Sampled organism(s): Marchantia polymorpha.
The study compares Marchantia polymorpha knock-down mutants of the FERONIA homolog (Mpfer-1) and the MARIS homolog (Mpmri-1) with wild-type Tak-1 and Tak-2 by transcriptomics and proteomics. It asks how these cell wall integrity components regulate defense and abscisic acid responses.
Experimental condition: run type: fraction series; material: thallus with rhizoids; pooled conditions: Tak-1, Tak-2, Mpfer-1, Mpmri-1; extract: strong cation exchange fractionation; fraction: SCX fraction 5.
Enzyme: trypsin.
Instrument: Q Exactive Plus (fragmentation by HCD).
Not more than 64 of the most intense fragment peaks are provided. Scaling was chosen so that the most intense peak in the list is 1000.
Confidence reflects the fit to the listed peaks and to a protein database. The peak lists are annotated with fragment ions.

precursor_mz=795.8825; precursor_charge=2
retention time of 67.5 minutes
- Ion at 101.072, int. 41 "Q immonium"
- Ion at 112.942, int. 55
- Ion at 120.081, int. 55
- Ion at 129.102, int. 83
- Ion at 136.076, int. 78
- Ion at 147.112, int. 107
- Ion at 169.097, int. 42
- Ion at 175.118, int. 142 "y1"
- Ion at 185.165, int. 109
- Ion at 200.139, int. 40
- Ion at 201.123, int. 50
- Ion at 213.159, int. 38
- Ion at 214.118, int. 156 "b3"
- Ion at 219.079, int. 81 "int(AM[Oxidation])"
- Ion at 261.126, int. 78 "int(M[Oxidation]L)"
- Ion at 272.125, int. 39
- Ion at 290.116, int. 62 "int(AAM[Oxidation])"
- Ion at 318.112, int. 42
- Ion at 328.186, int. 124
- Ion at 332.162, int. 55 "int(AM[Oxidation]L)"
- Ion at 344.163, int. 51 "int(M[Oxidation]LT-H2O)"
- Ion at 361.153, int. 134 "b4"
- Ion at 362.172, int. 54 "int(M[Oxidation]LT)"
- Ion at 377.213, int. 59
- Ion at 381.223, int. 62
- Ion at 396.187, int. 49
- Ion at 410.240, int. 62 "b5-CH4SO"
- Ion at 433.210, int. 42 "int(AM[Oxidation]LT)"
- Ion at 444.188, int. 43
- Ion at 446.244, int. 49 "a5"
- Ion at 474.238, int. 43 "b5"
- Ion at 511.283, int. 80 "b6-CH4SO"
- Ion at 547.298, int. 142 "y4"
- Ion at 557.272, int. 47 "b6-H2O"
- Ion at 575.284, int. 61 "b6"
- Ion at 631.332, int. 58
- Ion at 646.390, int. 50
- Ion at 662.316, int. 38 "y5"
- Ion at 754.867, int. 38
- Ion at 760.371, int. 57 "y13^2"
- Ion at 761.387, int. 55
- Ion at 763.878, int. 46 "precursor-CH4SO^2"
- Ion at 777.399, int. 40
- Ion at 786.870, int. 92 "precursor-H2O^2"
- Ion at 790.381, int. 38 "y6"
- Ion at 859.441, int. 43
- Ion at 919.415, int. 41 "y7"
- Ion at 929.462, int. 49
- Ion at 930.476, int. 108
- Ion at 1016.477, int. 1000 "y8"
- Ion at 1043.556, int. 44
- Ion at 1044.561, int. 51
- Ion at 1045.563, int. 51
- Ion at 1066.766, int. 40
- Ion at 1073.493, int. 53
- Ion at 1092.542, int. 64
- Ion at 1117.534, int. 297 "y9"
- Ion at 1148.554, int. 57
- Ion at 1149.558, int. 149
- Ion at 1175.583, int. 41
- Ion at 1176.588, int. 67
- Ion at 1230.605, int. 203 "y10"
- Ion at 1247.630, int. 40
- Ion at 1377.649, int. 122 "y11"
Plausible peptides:
1) AAAM[Oxidation]LTPEQDWSVR 99%
Chemical formula: C68H107N19O23S; Monoisotopic mass: 1589.7508 Da; Precursor mass error: -0.2 ppm; Intensity explained: 60%; Bond coverage: 10 of 13; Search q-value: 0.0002; Stretches of unproven order: W11-V13
Probably co-isolated: IVDLGSDQDGVITTR, charge 2, m/z 794.91; its peaks: b2 = 213.159, b3 = 328.186, y3 = 377.213, y6 = 646.390, y11 = 1148.554